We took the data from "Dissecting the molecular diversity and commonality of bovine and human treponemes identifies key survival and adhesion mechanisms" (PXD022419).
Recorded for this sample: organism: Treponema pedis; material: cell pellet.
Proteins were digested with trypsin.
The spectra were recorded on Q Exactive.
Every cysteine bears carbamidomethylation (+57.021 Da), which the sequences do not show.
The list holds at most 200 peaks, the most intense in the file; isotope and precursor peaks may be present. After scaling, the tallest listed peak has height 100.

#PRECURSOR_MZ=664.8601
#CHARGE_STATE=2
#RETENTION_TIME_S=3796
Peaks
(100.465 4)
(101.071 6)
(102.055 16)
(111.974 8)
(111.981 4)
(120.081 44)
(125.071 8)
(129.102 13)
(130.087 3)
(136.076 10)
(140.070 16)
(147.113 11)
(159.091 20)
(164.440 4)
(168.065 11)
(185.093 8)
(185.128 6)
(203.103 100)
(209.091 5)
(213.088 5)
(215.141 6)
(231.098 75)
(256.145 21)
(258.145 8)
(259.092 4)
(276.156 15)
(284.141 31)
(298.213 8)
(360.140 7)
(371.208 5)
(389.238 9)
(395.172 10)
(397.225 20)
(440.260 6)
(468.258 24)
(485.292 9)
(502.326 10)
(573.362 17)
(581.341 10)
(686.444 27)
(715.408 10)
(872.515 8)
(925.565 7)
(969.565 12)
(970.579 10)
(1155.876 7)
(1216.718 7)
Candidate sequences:
#1 TEEPWIALIEK	99%
PTMs: none | Precursor error: +2.5 ppm | Matched intensity: 71% | Backbone bonds with an ion: 9 of 10 | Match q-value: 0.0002 | Measured neutral mass: 1327.706 Da
Fragment assignments: 102.055 Imm-E; 129.102 y1-H2O; 130.087 y1-NH3; 147.113 y1; 159.091 Imm-W; 185.128 int IA; 203.103 a2; 213.088 b2-H2O; 231.098 b2; 256.145 int PW-CO; 258.145 y2-H2O; 259.092 int EE; 276.156 y2; 284.141 int PW; 298.213 int IAL; 360.140 b3; 371.208 int WIA; 389.238 y3; 397.225 int PWI; 468.258 int PWIA; 485.292 y8++; 502.326 y4; 573.362 y5; 581.341 int PWIAL; 686.444 y6; 872.515 y7